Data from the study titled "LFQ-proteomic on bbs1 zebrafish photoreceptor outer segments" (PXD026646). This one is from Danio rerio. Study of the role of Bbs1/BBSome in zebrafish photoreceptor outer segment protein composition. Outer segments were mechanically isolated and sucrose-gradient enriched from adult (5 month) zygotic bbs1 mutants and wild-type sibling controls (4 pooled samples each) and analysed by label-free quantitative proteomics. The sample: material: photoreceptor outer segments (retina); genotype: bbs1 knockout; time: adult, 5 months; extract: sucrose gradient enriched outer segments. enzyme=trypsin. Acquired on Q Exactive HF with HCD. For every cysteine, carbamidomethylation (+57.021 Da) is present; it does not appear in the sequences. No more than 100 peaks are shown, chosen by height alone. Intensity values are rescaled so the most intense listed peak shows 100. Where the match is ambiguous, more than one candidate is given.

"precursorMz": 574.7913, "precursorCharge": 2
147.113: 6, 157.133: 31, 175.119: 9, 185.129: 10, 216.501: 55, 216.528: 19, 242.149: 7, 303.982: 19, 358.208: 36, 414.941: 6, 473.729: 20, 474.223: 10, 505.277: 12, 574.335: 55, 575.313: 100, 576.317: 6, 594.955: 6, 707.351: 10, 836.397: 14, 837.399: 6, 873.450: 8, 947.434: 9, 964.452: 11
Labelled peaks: 358.21: y3 | 157.13: a2 | 473.73: y8-H2O^2+ | 836.40: y7 | 505.28: y4 | 964.45: y8 | 707.35: y6 | 474.22: y8-NH3^2+ | 185.13: b2 | 947.43: y8-NH3 | 242.15: internal IQ | 837.40: y7 iso1 | 147.11: y1
Sequence: AIQEMAFPNK (confident)
Modifications: none
Formula: C51H81N13O15S
Calculated monoisotopic mass: 1147.5696 Da
Error: -1.3 ppm
Bond coverage: 6 of 9
Protein match: Sodium-coupled neutral amino acid transporter 3 isoform X1 (slc38a3b, A0A0R4IAD9)
Location: 400-409
Observed mass: 1147.568 Da